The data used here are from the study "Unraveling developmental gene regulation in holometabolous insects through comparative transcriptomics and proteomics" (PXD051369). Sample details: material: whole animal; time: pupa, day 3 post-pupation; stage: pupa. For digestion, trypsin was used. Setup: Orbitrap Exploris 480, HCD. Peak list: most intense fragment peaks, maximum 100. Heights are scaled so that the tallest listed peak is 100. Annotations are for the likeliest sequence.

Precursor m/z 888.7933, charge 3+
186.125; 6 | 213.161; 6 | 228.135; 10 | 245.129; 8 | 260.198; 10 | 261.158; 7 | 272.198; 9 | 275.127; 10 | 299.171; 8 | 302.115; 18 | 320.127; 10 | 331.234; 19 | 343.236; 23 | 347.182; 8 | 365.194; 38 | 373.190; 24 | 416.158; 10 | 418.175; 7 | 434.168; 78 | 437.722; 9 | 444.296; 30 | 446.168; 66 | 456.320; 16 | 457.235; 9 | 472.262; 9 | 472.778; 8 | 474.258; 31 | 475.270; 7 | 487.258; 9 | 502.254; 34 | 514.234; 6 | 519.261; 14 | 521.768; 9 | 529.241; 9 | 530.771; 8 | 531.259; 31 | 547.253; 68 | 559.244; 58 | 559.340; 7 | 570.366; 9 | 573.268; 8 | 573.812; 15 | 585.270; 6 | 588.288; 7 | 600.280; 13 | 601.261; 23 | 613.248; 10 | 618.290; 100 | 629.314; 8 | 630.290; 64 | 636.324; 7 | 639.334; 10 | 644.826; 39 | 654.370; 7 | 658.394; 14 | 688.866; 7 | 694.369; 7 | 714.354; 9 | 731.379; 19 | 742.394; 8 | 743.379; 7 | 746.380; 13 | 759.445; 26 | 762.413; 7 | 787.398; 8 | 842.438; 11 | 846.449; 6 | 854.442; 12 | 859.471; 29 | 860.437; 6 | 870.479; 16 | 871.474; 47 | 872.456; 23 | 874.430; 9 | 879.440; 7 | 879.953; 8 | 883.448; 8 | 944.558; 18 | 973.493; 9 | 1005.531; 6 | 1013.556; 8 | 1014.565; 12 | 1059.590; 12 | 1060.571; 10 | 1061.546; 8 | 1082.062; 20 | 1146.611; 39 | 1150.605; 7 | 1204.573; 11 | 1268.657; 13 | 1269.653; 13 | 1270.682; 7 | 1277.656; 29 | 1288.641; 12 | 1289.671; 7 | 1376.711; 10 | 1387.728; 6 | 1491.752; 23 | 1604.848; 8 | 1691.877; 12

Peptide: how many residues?
It has 23 residues.

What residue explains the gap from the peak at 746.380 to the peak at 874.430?
A difference of 128.050 is observed; it matches glutamine (Q), residue mass 128.059.

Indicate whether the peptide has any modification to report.
Yes, list carbamidomethylation on K16.

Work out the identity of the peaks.
* 444.296 = y4
* 658.394 = y6
* 759.445 = y7
* 944.558 = y8
* 472.778 = y8++
* 1059.590 = y9
* 1146.611 = y10
* 573.812 = y10++
* 1277.656 = y11
* 639.334 = y11++
* 1376.711 = y12
* 688.866 = y12++
* 1491.752 = y13
* 1604.848 = y14
* 1691.877 = y15
* 846.449 = y15++
* 1082.062 = y19++
* 1150.605 = y20++
* 228.135 = b2
* 365.194 = b3
* 502.254 = b4
* 746.380 = b6
* 874.430 = b7
* 437.722 = b7++
* 973.493 = b8
* 487.258 = b8++
* 530.771 = b9++
* 1288.641 = b11
* 644.826 = b11++
* 1387.728 = b12
* 694.369 = b12++
* 347.182 = b3-H2O
* 521.768 = b9-H2O++
* 636.324 = b11-NH3++
* 474.258 = a4
* 373.190 = PFQ internal

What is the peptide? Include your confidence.
1. LNHHPFQVSIDVMSDK[Carbamidomethyl]TVDAVVR, good, 90%

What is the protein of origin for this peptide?
Sex-specific storage-protein 1 (SP1, P09179), residues 508 to 530; number of other genes with the same peptide: 1.

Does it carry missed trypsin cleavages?
No missed sites.

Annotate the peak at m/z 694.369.
The ion observed at m/z 694.369 is b12++. It represents the first 12 residues (LNHHPFQVSIDV), charge 2+.

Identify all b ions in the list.
b2, b3, b4, b6, b7, b8, b9, b11 and b12.